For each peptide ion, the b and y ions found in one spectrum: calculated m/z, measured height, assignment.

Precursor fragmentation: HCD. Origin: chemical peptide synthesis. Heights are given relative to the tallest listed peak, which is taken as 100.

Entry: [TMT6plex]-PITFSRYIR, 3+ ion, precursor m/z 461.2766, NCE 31
175.12/100.00 y1
288.20/10.97 y2
347.70/8.54 y5^2
421.24/8.54 y6^2
440.31/82.91 b2
451.27/52.44 y3
466.28/63.43 b6^2
471.76/10.97 y7^2
528.30/9.75 y8^2
541.35/89.01 b3
547.81/41.46 b7^2
604.36/63.43 b8^2
688.42/19.51 b4
775.46/10.97 b5
942.52/12.19 y7

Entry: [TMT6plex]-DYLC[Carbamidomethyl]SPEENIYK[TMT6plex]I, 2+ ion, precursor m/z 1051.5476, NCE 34
345.20/100.00 b1
489.36/62.99 y2
508.26/91.99 b2
617.85/5.00 y8^2
621.34/83.98 b3
652.42/72.02 y3
765.51/18.99 y4
781.38/77.00 b4
868.41/75.00 b5
879.55/27.00 y5
965.46/5.00 b6
986.00/49.00 b12^2
1008.59/20.00 y6
1094.50/18.99 b7
1223.55/22.00 b8
1234.69/60.01 y8
1321.72/27.00 y9
1337.59/37.01 b9
1450.67/15.00 b10
1481.75/23.00 y10
1594.83/11.00 y11
1613.74/8.00 b11

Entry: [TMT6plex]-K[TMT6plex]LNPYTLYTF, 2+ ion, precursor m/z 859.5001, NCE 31
166.09/2.00 y1
267.13/9.00 y2
430.20/2.00 y3
537.84/31.01 b5^2
587.43/6.00 b1
588.36/100.00 b6^2
644.91/93.99 b7^2
700.51/4.00 b2
726.44/45.00 b8^2
776.96/23.00 b9^2
814.56/18.99 b3
904.45/1.00 y7
1074.67/7.00 b5
1175.72/10.00 b6
1288.80/9.00 b7
1451.87/4.00 b8

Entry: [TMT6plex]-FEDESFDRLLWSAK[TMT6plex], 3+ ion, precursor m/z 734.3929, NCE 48
376.28/91.02 y1
377.24/56.98 b1
447.31/56.01 y2
506.28/37.01 b2
534.34/89.99 y3
551.85/14.00 y7^2
621.31/100.00 b3
628.29/6.00 b8^2
720.42/31.01 y4
750.35/38.99 b4
790.94/4.00 y11^2
833.51/13.00 y5
837.38/36.01 b5
946.59/13.00 y6
984.45/4.00 b6
1099.48/22.00 b7

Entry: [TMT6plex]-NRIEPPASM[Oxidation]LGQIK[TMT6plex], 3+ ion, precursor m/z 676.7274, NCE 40
250.66/20.00 b2^2
307.20/3.00 b3^2
344.21/5.00 b1
371.72/56.01 b4^2
376.28/100.00 y1
420.25/41.99 b5^2
468.78/32.01 b6^2
489.36/60.01 y2
500.31/14.00 b2
504.30/30.00 b7^2
547.81/58.98 b8^2
613.40/5.00 b3
617.42/21.00 y3
621.33/14.00 b9^2
643.87/2.00 y10^2
674.44/83.98 y4
677.87/2.00 b10^2
706.38/4.00 b11^2
708.39/2.00 y11^2
742.44/52.00 b4
787.52/25.00 y5
839.49/3.00 b5
1007.58/11.00 b7
1094.62/15.00 b8
1189.68/1.00 y9
1241.65/2.00 b9

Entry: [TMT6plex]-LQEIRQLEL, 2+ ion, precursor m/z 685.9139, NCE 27
132.10/3.00 y1
261.14/5.00 y2
343.25/35.01 b1
435.27/22.00 b5^2
471.31/11.00 b2
499.30/10.00 b6^2
555.85/23.00 b7^2
600.36/79.00 b3
620.37/100.00 b8^2
658.39/16.00 y5
713.44/14.00 b4
771.47/52.98 y6
869.54/7.00 b5
900.51/5.00 y7
1028.57/18.01 y8